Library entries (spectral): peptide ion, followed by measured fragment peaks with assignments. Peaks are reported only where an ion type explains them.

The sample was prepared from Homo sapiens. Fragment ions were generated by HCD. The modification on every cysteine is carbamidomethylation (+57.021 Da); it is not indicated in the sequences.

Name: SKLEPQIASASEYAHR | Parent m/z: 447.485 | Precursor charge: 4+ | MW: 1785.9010
[110.07,16] (H immonium)
[131.08,39] (internal AS-CO)
[136.08,13] (Y immonium)
[157.13,11] (internal IA-CO)
[159.08,37] (internal AS)
[175.12,33] (y1)
[185.13,10] (internal IA)
[216.14,19] (b2)
[217.08,9] (internal SE)
[226.12,33] (internal PQ)
[311.21,13] (b3-H2O)
[312.18,30] (y2)
[329.16,14] (y5-H2O^2)
[342.19,17] (b6^2)
[381.68,46] (y6^2)
[383.22,49] (y3)
[417.20,36] (y7^2)
[440.25,16] (b4-H2O)
[443.89,9] (y12^3)
[451.71,18] (y8-H2O^2)
[458.26,69] (b4)
[460.72,60] (y8^2)
[487.23,19] (y9-H2O^2)
[496.24,73] (y9^2)
[546.28,84] (y4)
[552.78,22] (y10^2)
[555.32,12] (b5)
[608.30,10] (y11-NH3^2)
[665.36,13] (b6-H2O)
[675.32,43] (y5)
[683.38,86] (b6)
[762.36,100] (y6)
[796.46,12] (b7)
[833.40,35] (y7)
[920.43,39] (y8)
[991.47,13] (y9)
Reliability: 99%

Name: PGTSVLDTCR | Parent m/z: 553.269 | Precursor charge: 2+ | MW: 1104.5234
[112.09,8] (R-NH3 immonium)
[127.09,19] (a2)
[155.08,67] (b2)
[158.09,4] (y1-NH3)
[159.08,9] (internal GT)
[175.12,36] (y1)
[185.17,100] (internal VL-CO)
[213.16,53] (internal VL)
[228.13,9] (a3)
[238.12,11] (b3-H2O)
[256.13,38] (b3)
[325.15,22] (b4-H2O)
[343.16,13] (b4)
[414.24,14] (a5)
[424.22,14] (b5-H2O)
[436.20,56] (y3)
[442.23,4] (b5)
[544.26,21] (precursor-H2O^2)
[551.22,44] (y4)
[664.31,99] (y5)
[763.38,47] (y6)
[850.41,61] (y7)
[951.46,47] (y8)
[990.47,18] (y9-H2O)
[1008.48,93] (y9)
Reliability: 99%